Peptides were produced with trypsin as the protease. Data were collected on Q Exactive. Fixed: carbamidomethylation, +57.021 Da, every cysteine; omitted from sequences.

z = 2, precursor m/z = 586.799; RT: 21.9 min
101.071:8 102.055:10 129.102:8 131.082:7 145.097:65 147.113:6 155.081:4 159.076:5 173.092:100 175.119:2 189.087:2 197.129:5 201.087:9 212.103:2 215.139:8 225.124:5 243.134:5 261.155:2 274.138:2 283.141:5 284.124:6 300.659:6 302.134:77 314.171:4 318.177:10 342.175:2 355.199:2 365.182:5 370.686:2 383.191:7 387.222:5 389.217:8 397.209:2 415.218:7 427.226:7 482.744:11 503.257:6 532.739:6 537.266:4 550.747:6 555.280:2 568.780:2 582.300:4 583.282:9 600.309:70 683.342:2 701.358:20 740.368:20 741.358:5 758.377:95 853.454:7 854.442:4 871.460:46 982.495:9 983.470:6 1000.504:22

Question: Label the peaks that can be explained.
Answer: 147.113 [y1+], 261.155 [y2+], 318.177 [y3+], 389.217 [y4+], 503.257 [y5+], 600.309 [y6+], 300.659 [y6++], 701.358 [y7+], 758.377 [y8+], 871.460 [y9+], 1000.504 [y10+], 173.092 [b2+], 302.134 [b3+], 415.218 [b4+], 129.102 [y1-H2O+], 583.282 [y6-NH3+], 683.342 [y7-H2O+], 342.175 [y7-H2O++], 740.368 [y8-H2O+], 741.358 [y8-NH3+], 370.686 [y8-H2O++], 853.454 [y9-H2O+], 854.442 [y9-NH3+], 427.226 [y9-H2O++], 982.495 [y10-H2O+], 983.470 [y10-NH3+], 155.081 [b2-H2O+], 284.124 [b3-H2O+], 397.209 [b4-H2O+], 555.280 [b6-H2O+], 145.097 [a2+], 274.138 [a3+], 387.222 [a4+], 131.082 [int GT-CO], 159.076 [int GT], 201.087 [int AE], 212.103 [int PN], 215.139 [int EL-CO], 225.124 [int EL-H2O], 243.134 [int EL], 283.141 [int PNA], 314.171 [int AEL], 102.055 [imm E]

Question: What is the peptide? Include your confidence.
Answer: TAELGTPNAGNK [very high]

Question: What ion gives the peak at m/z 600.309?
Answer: You are looking at y6+ at m/z 600.309, which corresponds to the last 6 residues (PNAGNK), charge 1+.

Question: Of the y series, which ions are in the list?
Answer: y1, y2, y3, y4, y5, y6, y7, y8, y9 and y10.